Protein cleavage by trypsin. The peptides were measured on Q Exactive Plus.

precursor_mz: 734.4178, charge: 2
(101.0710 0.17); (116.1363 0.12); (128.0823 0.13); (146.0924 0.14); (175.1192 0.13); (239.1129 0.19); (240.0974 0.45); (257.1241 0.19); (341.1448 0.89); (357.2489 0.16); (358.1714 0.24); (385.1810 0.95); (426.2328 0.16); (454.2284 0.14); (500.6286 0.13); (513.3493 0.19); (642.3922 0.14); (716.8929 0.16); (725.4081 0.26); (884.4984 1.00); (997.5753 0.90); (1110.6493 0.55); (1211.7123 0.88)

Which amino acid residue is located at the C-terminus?
K = lysine.

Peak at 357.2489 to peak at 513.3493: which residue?
That is a gap of 156.1004, so it matches arginine (R) (residue mass 156.1011).

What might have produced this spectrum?
QQTLLNQERPIK (99%)

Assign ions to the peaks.
101.07 (a1); 239.11 (b2-H2O); 240.10 (b2-NH3); 257.12 (b2); 341.14 (b3-NH3); 357.25 (y3); 358.17 (b3); 454.23 (b4-NH3); 513.35 (y4); 642.39 (y5); 725.41 (prec-H2O(2+)); 884.50 (y7); 997.58 (y8); 1211.71 (y10)

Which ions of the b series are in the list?
b2 and b3.